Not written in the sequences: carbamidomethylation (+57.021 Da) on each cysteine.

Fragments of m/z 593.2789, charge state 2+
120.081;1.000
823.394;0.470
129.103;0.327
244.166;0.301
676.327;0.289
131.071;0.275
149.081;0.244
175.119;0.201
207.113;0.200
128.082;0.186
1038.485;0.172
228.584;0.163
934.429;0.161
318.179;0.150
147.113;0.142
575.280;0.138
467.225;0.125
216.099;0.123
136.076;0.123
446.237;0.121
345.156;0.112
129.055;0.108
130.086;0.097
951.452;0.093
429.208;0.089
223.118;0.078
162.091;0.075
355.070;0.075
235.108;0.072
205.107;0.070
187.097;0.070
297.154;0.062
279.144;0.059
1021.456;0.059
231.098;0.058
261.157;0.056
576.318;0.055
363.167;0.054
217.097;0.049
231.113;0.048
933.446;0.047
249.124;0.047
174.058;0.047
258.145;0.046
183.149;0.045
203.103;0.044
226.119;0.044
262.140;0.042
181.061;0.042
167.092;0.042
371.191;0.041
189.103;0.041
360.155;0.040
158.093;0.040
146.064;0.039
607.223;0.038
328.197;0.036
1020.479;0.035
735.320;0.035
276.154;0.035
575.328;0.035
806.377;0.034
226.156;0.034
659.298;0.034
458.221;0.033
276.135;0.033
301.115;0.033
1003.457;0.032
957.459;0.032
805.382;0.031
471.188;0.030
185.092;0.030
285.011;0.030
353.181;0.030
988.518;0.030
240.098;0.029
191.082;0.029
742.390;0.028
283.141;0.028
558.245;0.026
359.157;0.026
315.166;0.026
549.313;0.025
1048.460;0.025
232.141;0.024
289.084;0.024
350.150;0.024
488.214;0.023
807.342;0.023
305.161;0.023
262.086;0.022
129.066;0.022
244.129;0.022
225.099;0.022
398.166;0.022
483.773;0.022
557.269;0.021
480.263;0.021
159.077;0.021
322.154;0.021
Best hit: FSQFTEQGNK (confidence 99%)
Formula: C52H76N14O18 | Bonds covered: 9 of 9 | Protein: 2'-5'-oligoadenylate synthase 3 (OAS3, Q9Y6K5) | Location: 826-835 | Taxon: Homo sapiens | Observed mass: 1184.543 Da | Order not fixed by the main ion series: none
Peaks accounted for: immonium F = 120.081, y1-H2O = 129.103, y1-NH3 = 130.086, y1 = 147.113, internal TE-CO = 203.103, a2 = 207.113, internal SQ = 216.099, b2-H2O = 217.097, internal TE = 231.098, internal FT-H2O = 231.113, b2 = 235.108, y2-NH3 = 244.129, internal FT = 249.124, y2 = 261.157, internal QF = 276.135, y3 = 318.179, b3-H2O = 345.156, internal TEQ = 359.157, b3 = 363.167, y4-NH3 = 429.208, y4 = 446.237, y8-H2O++ = 467.225, y5-H2O = 557.269, y5 = 575.280, y6-NH3 = 659.298, y6 = 676.327, y7-H2O = 805.382, y7-NH3 = 806.377, y7 = 823.394, y8-H2O = 933.446, y8-NH3 = 934.429, y8 = 951.452, y9-H2O = 1020.479, y9 = 1038.485

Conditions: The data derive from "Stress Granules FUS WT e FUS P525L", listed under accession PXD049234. Source organism: Homo sapiens. Experimental condition: material: stress granule immunoprecipitate; genotype: FUS P525L; treatment: anti-GFP pull-down (GFP-G3BP1); stress: sodium arsenite 0.5 mM. The protein sample was treated with trypsin for digestion. Fragmentation: HCD; instrument: Orbitrap Exploris 480.